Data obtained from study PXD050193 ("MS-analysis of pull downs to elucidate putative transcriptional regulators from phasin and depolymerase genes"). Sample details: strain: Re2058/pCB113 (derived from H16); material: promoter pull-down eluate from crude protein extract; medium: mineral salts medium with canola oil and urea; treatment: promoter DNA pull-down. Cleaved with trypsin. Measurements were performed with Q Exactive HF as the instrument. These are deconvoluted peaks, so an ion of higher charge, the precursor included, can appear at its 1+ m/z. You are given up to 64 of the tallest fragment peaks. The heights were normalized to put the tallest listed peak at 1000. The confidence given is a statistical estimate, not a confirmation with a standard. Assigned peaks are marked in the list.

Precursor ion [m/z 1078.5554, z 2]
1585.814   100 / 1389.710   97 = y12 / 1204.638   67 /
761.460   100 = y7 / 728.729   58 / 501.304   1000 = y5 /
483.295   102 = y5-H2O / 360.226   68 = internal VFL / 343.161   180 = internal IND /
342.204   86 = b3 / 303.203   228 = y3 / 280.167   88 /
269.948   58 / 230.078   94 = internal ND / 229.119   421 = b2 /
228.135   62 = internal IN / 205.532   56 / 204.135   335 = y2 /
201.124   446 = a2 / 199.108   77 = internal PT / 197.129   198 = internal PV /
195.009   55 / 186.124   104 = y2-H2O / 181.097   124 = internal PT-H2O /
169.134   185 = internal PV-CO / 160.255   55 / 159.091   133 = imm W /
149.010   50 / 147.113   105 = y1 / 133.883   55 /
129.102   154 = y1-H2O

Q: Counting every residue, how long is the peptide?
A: Peptide length = 19 residues.

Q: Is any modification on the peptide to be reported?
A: No modifications to list.

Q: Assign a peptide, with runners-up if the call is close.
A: DLINDPVWNNDVFLPTVGK
P(correct): 99%
Not ruled out: none

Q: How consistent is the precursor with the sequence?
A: The m/z should be 1078.5548 in theory, so the error is +0.6 ppm.

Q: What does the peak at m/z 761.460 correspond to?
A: m/z 761.460 is due to y7, that is, the last 7 residues (FLPTVGK), charge 1+.